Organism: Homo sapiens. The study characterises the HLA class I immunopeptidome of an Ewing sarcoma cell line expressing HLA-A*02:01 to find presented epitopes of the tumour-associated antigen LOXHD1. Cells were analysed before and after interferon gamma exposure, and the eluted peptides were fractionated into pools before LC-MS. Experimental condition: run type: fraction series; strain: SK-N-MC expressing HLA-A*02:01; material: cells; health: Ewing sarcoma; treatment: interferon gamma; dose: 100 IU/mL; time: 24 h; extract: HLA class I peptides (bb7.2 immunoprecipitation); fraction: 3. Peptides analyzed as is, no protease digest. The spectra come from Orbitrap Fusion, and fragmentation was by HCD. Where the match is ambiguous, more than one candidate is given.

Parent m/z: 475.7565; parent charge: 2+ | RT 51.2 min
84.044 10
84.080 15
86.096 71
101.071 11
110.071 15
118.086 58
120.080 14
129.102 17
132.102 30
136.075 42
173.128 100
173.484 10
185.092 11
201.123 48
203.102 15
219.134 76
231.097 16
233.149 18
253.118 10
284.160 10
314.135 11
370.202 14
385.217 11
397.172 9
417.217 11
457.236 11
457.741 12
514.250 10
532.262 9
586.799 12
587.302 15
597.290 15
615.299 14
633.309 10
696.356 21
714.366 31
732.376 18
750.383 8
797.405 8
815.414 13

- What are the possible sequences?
    TVTETTVTV: 99%

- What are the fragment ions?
  118.09: y1, 219.13: y2, 750.38: y7, 201.12: b2, 532.26: b5, 633.31: b6, 732.38: b7, 284.16: b3-H2O, 514.25: b5-H2O, 615.30: b6-H2O, 714.37: b7-H2O, 815.41: b8-H2O, 173.13: a2, 185.09: int(TT-H2O), 203.10: int(TT), 231.10: int(TE), 84.04: imm. E-H2O

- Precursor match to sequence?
  Expected m/z 475.7557; deviation +1.7 ppm.

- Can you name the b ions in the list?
  b2, b5, b6 and b7.

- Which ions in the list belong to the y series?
  y1, y2 and y7.